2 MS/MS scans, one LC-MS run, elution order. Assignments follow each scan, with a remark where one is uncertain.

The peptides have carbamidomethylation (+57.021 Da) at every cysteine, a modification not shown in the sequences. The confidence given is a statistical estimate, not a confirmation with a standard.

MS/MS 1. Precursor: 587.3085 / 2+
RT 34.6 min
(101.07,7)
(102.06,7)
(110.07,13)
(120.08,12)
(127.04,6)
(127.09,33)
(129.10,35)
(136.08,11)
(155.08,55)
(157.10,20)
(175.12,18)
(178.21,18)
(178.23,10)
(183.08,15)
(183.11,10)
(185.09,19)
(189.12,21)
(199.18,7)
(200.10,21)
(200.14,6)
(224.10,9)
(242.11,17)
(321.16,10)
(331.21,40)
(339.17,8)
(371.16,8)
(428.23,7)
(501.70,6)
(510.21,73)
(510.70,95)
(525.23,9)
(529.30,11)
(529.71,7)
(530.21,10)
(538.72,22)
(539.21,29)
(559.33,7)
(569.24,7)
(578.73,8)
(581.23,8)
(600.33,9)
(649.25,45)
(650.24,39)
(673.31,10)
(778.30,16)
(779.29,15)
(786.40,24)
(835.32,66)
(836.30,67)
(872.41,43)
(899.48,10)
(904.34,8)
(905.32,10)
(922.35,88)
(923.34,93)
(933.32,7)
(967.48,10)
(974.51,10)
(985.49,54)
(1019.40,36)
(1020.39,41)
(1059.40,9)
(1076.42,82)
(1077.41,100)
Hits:
  AQGEAKSAELIG | 60%
Marked peaks: b10 at 985.49; b9 at 872.41; b2 at 200.10; y2 at 189.12; b2-NH3 at 183.08; y9-H2O at 899.48; b10-H2O at 967.48; y10 at 974.51; immonium Q at 101.07; immonium E at 102.06

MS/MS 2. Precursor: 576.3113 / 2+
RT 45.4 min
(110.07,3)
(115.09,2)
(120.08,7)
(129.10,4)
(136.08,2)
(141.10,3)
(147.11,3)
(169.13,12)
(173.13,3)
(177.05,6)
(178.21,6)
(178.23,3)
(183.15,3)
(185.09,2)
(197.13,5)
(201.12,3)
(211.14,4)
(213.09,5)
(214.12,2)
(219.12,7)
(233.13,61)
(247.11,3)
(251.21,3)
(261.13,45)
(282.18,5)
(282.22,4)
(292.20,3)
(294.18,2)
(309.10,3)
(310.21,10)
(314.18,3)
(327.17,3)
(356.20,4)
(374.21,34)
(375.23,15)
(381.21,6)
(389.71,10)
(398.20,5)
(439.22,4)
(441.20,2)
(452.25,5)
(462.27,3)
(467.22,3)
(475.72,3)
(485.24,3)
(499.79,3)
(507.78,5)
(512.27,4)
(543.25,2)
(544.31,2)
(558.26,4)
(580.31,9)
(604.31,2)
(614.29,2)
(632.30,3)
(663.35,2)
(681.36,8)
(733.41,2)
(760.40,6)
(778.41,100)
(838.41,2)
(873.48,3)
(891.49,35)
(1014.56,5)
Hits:
  M(ox)ILPTGAASFK | 99%
Modified residues: oxidation on M1; Formula: C52H86N12O15S
Marked peaks: y8 at 778.41; a2 at 233.13; b2 at 261.13; y9 at 891.49; b3 at 374.21; y8^2+ at 389.71; b3-CH4SO at 310.21; y6 at 580.31; y7 at 681.36; immonium F at 120.08; y8-H2O at 760.40; y3 at 381.21; b2-CH4SO at 197.13; internal-PTGAA at 398.20; y4 at 452.25; y1-H2O at 129.10; internal-LP at 211.14; b3-H2O at 356.20; internal-PTGAAS at 485.24; internal-PTGA at 327.17; y1 at 147.11; internal-LP-CO at 183.15; y9-H2O at 873.48; precursor-CH4SO^2+ at 544.31; y2 at 294.18; y7-H2O at 663.35

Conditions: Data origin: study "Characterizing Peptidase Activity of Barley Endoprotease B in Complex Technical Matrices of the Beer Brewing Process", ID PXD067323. Species in the dataset: Hordeum vulgare subsp. vulgare and Komagataella phaffii. Note that the peptides were measured with no protease digestion. Fragment spectra were generated by HCD and measured on Orbitrap Fusion Lumos.